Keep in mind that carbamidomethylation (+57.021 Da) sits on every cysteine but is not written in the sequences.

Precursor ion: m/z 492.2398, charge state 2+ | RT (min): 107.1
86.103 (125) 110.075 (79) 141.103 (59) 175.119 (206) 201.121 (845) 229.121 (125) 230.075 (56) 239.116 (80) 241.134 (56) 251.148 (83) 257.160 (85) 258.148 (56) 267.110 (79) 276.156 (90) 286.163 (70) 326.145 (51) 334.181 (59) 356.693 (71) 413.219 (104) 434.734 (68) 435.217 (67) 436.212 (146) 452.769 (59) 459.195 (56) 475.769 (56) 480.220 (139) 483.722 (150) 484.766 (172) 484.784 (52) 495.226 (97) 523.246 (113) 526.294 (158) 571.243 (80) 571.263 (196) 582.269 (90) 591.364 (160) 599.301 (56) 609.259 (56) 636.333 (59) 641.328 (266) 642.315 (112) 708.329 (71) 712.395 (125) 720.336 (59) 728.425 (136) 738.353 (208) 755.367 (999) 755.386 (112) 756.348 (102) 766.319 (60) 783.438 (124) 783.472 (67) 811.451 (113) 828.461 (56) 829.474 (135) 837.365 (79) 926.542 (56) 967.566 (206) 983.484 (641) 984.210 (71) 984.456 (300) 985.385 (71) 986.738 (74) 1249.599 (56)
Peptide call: DLNDLHEK (firm)
Elemental formula: C41H66N12O16; Precursor error: -7.0 ppm; Intensity explained: 48%; Observed mass: 982.465 Da; Order not shown by the fragments: none
Annotated peaks:
- a2, 201.121
- b2, 229.121
- y2-H2O, 258.148
- y2, 276.156
- y3, 413.219
- y7++, 434.734
- int(NDLH), 480.220
- precursor-NH3++, 483.722
- y4, 526.294
- b5, 571.263
- y5, 641.328
- b6, 708.329
- y6-NH3, 738.353
- y6, 755.367
- b7, 837.365
- precursor, 983.484

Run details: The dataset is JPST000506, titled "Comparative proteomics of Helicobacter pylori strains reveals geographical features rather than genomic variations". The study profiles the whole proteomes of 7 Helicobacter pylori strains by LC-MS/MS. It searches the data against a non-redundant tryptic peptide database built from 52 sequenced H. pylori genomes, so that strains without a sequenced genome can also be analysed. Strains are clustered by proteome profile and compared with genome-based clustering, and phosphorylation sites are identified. Sample conditions: organism: Helicobacter pylori. Enzyme: trypsin.